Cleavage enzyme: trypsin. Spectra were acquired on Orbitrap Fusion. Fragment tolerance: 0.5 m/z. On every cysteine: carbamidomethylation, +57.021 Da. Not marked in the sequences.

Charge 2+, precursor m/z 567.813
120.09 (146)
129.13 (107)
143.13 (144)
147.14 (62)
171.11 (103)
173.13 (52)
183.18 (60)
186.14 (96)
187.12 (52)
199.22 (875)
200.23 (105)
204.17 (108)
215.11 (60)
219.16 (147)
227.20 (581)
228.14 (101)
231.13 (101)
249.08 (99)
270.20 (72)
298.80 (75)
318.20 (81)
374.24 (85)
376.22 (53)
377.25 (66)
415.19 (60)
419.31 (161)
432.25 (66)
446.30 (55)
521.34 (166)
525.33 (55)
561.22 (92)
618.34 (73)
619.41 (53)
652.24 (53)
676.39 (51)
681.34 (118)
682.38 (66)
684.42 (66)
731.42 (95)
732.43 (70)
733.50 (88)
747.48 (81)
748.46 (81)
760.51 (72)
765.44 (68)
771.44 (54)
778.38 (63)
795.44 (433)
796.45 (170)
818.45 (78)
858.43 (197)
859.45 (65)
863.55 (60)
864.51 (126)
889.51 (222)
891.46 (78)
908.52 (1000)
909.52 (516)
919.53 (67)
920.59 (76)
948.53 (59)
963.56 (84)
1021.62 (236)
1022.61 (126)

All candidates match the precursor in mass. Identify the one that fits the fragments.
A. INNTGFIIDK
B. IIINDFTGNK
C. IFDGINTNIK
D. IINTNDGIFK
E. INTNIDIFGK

Chosen: B (IIINDFTGNK).

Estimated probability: 95%
Interpreted peaks: [(120.09, "imm. F"), (129.13, "y1-H2O"), (147.14, "y1"), (199.22, "a2"), (227.20, "b2"), (318.20, "y3"), (419.31, "y4"), (681.34, "y6"), (682.38, "y6 M+1"), (778.38, "y7-NH3"), (795.44, "y7"), (796.45, "y7 M+1"), (891.46, "y8-NH3"), (908.52, "y8"), (909.52, "y8 M+1"), (1021.62, "y9"), (1022.61, "y9 M+1")]